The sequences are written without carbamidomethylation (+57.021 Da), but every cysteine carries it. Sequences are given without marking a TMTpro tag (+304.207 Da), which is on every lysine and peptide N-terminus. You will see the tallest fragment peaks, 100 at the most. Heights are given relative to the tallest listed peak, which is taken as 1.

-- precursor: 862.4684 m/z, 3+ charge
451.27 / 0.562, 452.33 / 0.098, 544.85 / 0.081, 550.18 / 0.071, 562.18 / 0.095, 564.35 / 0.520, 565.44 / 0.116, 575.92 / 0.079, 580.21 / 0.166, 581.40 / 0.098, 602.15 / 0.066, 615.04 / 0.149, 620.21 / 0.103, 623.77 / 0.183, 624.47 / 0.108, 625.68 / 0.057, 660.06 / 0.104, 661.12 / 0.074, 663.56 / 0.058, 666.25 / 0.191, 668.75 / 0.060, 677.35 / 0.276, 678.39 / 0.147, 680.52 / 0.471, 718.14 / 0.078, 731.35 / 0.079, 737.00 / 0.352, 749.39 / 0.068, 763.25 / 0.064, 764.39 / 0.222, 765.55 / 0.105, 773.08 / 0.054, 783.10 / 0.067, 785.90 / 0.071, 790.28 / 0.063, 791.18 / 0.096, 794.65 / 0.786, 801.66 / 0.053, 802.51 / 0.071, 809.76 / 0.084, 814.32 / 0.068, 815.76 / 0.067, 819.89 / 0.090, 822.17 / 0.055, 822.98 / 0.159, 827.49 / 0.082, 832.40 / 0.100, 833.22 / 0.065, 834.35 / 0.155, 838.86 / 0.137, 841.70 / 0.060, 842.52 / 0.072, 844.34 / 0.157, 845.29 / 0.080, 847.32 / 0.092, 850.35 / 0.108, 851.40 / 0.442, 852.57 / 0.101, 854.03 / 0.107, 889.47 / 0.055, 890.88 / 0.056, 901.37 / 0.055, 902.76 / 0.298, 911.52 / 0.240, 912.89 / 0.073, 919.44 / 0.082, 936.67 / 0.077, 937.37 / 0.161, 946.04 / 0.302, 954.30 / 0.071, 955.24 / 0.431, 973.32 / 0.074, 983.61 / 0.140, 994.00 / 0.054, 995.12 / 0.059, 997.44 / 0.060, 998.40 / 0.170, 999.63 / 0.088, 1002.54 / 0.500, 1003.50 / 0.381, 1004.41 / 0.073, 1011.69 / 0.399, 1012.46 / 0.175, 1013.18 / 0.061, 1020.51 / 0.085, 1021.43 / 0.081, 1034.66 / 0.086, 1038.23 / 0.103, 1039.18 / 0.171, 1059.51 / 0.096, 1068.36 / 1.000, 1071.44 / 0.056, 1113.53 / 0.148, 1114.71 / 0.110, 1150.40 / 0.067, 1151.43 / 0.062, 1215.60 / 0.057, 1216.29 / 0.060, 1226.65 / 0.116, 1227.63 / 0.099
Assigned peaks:
- 451.27: y1 +K
- 564.35: y2 +L
- 677.35: y3 +L
- 764.39: y4 +S
- 851.40: y5 +S
- 998.40: y6 +F
- 1113.53: y7 +D
- 1226.65: y8 +L
- 749.39: y11^2 +TGI
- 983.61: y15^2
- 620.21: b3 +ISD
- 844.34: b5 +SH
- 973.32: b6 +E
- 544.85: b7^2 +D
- 623.77: b9^2 +TG
- 680.52: b10^2 +I
- 737.00: b11^2 +L
- 794.65: b12^2 +D
- 911.52: b14^2 +FS
- 955.24: b15^2 +S
- 1011.69: b16^2 +L
- 1068.36: b17^2 +L
- 946.04: b15-H2O^2
- 1002.54: b16-H2O^2
- 452.33: y1+i
- 565.44: y2+i
- 678.39: y3+i
- 765.55: y4+i
- 845.29: b5+i
- 852.57: y5+i
- 1114.71: y7+i
- 1227.63: y8+i
Leading candidate: ISDSHEDTGILDFSSLLK, probability 99%
PTMs: only the fixed ones | Chemical formula: C102[13C]14H187N23[15N]4O38 | Monoisotopic mass: 2584.3881 Da | Error: -1.8 ppm | Cleavages seen: 13 of 17 | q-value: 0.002 | Precursor neutral mass: 2584.383 Da | Residues the ladder does not order: I1-D3, S4-H5, T8-G9

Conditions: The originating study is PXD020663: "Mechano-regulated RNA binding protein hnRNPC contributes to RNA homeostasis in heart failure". This sample is of Homo sapiens origin. The digest was prepared with trypsin. MS instrument: Orbitrap Fusion Lumos | fragmentation: CID. Fragments were measured at unit resolution, so match them within 0.5 m/z.